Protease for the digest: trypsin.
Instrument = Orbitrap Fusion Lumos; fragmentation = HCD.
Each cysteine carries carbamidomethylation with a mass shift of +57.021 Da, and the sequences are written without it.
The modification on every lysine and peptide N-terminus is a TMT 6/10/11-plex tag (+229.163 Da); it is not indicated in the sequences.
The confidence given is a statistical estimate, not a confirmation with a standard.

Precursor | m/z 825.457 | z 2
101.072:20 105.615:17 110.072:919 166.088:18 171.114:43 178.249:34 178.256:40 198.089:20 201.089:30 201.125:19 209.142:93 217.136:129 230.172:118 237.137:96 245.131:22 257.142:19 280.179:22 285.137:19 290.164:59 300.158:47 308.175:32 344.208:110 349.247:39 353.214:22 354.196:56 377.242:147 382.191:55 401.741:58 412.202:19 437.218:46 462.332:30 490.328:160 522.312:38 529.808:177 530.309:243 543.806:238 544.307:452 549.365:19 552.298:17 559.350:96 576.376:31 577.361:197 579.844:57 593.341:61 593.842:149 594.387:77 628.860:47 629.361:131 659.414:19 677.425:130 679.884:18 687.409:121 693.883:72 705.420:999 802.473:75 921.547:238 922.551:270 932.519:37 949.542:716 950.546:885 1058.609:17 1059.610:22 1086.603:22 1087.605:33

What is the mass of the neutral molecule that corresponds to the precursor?
In daltons, 1648.899, from (m/z − 1.00728) × 2.

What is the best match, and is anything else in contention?
FLSQPFHVAEVF
Estimated confidence: 99%

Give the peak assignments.
101.07: imm Q | 110.07: imm H | 166.09: y1 | 171.11: int(VA) | 201.09: int(AE) | 201.13: int(LS) | 209.14: int(HV-CO) | 217.14: int(PF-CO) | 230.17: intact tag | 237.14: int(HV) | 245.13: int(PF) | 257.14: int(FH-CO) | 285.14: int(FH) | 300.16: int(VAE) | 308.18: int(HVA) | 349.25: a1 | 377.24: b1 | 382.19: int(PFH) | 437.22: int(HVAE) | 462.33: a2 | 490.33: b2 | 543.81: b7²⁺ | 549.37: a3 | 552.30: int(PFHVA) | 559.35: b3-H2O | 577.36: b3 | 593.34: b8²⁺ | 628.86: b9²⁺ | 677.43: a4 | 687.41: b4-H2O | 705.42: b4 | 802.47: b5 | 921.55: a6 | 922.55: a6 isotope | 932.52: b6-NH3 | 949.54: b6 | 1058.61: a7 | 1059.61: a7 isotope | 1086.60: b7